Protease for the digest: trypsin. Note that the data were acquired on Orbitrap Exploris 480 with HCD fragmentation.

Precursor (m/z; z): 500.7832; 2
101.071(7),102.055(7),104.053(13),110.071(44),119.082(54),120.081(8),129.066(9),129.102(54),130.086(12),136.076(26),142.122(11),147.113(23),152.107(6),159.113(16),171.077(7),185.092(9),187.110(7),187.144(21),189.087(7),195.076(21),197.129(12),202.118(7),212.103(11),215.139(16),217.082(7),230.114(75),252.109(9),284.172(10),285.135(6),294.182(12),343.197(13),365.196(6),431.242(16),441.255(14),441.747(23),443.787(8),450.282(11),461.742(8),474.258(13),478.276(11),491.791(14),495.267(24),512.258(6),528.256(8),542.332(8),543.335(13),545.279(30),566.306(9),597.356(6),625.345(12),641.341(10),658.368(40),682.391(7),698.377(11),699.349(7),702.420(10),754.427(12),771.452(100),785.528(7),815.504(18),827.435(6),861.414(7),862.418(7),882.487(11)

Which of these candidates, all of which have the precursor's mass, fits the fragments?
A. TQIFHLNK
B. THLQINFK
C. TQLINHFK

(C)

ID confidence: high, 99%
Marked peaks: 101.07 (immonium Q) | 110.07 (immonium H) | 120.08 (immonium F) | 129.10 (y1-H2O) | 130.09 (y1-NH3) | 147.11 (y1) | 202.12 (a2) | 212.10 (b2-H2O) | 230.11 (b2) | 252.11 (int. NH) | 285.14 (int. HF) | 294.18 (y2) | 343.20 (b3) | 365.20 (int. INH) | 431.24 (y3) | 441.75 (y7-NH3++) | 478.28 (int. LINH) | 528.26 (y4-NH3) | 545.28 (y4) | 641.34 (y5-NH3) | 658.37 (y5) | 754.43 (y6-NH3) | 771.45 (y6) | 882.49 (y7-NH3)